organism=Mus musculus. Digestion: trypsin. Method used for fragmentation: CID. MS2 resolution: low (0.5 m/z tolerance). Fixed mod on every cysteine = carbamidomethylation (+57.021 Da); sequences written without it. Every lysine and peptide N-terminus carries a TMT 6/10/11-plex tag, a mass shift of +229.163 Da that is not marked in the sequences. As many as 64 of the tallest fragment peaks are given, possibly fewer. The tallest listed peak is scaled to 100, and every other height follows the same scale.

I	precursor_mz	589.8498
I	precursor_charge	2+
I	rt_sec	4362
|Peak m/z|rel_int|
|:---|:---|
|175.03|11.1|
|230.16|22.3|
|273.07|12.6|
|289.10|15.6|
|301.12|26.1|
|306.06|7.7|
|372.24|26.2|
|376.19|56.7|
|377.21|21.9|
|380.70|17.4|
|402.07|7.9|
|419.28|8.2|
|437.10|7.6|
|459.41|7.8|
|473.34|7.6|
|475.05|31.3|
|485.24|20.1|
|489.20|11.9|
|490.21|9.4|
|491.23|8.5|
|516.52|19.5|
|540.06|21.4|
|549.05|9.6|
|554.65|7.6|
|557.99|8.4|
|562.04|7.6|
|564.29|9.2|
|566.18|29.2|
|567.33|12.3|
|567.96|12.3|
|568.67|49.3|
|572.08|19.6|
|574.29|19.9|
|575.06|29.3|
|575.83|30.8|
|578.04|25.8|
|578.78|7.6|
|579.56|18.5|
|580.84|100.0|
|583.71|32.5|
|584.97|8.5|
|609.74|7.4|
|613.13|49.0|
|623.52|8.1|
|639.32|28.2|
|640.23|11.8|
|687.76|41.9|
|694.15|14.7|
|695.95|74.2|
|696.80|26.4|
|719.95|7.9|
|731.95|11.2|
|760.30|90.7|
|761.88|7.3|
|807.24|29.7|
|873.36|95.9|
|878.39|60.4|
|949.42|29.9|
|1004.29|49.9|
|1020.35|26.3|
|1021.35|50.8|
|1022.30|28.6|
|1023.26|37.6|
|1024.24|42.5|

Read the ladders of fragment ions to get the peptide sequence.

Given a precursor m/z of 589.8498 and a charge of 2+, the neutral mass equals 1177.685 Da.

y ladder (C-terminus first), start = water + proton (19.018):
y1 175.03: +156.01 = R
y2 306.06: +131.03 = M
y3 419.28: +113.22 = L/I
y4 566.18: +146.90 = F
y5 694.15: +127.97 = Q
y6 807.24: +113.09 = L/I
y7 878.39: +71.15 = A
Between the last y ion and the whole peptide (MH+): 300.30 = A with the terminal +229.16

b ions: N-terminus first, starting mass one proton (1.007):
b1 301.12: +300.11 = A with the terminal +229.16
b2 372.24: +71.12 = A
b3 485.24: +113.00 = L/I
b4 613.13: +127.89 = Q
b5 760.30: +147.17 = F
b6 873.36: +113.06 = L/I
b7 1004.29: +130.93 = M
From: last b ion; to: whole peptide (MH+ - H2O); difference: 156.39 = R

The peptide comes out as AALQFLMR, calculated mass 1177.684 Da. The ladders do not distinguish L from I.

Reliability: confident
Fragment assignments: 580.84 prec-H2O^2 | 873.36 b6 | 760.30 b5 | 878.39 y7 | 1004.29 b7 | 613.13 b4 | 807.24 y6 | 566.18 y4 | 372.24 b2 | 301.12 b1 | 485.24 b3 | 694.15 y5 | 273.07 a1 | 567.33 y4 iso1 | 175.03 y1 | 549.05 y4-NH3 | 419.28 y3 | 402.07 y3-NH3 | 306.06 y2